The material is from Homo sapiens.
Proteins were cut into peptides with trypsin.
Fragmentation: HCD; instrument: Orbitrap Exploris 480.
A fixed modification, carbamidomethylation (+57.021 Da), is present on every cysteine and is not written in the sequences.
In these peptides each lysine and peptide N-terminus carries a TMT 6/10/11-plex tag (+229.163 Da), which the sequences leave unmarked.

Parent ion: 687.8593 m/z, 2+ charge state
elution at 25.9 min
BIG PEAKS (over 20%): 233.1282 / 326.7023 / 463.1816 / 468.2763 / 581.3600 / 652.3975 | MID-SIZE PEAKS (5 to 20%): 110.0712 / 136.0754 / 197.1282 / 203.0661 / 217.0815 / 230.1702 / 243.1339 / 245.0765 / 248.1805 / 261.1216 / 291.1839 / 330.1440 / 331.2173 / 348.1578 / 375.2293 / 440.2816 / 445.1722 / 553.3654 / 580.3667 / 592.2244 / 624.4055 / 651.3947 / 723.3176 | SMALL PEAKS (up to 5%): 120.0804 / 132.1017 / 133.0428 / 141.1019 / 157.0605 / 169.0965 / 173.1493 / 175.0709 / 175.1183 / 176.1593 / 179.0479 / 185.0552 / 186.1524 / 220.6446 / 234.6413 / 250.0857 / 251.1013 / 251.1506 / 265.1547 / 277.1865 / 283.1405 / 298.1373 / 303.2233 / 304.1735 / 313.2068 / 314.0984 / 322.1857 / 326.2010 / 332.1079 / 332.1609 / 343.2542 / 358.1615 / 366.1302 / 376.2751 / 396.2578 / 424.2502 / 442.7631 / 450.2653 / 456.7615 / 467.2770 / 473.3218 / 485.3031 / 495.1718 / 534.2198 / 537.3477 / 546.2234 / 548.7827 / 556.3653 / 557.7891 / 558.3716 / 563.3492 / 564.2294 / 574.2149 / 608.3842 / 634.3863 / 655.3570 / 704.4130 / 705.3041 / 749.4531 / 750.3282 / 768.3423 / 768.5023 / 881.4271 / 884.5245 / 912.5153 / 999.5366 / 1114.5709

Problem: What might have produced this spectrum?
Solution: THLAPYSDEL (prob. 99%)

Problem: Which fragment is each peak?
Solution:
132.1017	y1
723.3176	y6
331.2173	b1
468.2763	b2
581.3600	b3
652.3975	b4
749.4531	b5
375.2293	b5++
912.5153	b6
456.7615	b6++
999.5366	b7
1114.5709	b8
557.7891	b8++
243.1339	y2-H2O
358.1615	y3-H2O
705.3041	y6-H2O
450.2653	b2-H2O
563.3492	b3-H2O
634.3863	b4-H2O
548.7827	b8-H2O++
303.2233	a1
440.2816	a2
553.3654	a3
624.4055	a4
141.1019	int. AP-CO
169.0965	int. AP
175.0709	int. SD-CO
185.0552	int. SD-H2O
203.0661	int. SD
217.0815	int. DE-CO
233.1282	int. PY-CO
245.0765	int. DE
251.1013	int. YS
251.1506	int. HL
261.1216	int. PY
314.0984	int. SDE-H2O
322.1857	int. HLA
330.1440	int. PYS-H2O
332.1079	int. SDE
332.1609	int. APY
348.1578	int. PYS
366.1302	int. YSD
463.1816	int. PYSD
495.1718	int. YSDE
592.2244	int. PYSDE
110.0712	immonium H
136.0754	immonium Y
230.1702	whole tag